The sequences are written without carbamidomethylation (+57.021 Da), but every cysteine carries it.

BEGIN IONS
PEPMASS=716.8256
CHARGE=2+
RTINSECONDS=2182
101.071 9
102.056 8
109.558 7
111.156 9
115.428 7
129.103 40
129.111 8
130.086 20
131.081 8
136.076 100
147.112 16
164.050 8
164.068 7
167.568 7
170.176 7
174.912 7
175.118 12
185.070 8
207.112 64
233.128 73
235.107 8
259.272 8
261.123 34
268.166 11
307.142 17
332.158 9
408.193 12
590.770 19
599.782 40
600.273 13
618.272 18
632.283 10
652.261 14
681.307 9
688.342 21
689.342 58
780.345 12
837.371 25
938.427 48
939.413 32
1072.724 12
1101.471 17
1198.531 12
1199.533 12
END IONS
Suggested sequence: AYPYTGKDETCK
Match probability: 0.99
Alternative assignments: none found
Formula: C62H93N15O22S | Calculated mass: 1431.6340 Da | Error: +1.8 ppm | Explained intensity: 68% | Bond coverage: 10 of 11 | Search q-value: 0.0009 | Observed mass: 1431.637 Da
Peak identities: 136.08 (immonium Y); 233.13 (int. YP-28); 207.11 (a2); 938.43 (y8); 129.10 (y1-18); 599.78 (y10^2); 261.12 (int. YP); 837.37 (y7); 130.09 (y1-17); 590.77 (y10-18^2); 1101.47 (y9); 307.14 (y2); 147.11 (y1); 652.26 (y5); 1199.53 (y10+i); 408.19 (y3); 1198.53 (y10); 780.35 (y6); 332.16 (b3); 681.31 (y11^2); 235.11 (b2); 102.06 (immonium E)

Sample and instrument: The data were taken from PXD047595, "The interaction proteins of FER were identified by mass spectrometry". Sample: Arabidopsis thaliana. Cleaved with trypsin. Note that the data were acquired on Q Exactive Plus with HCD fragmentation.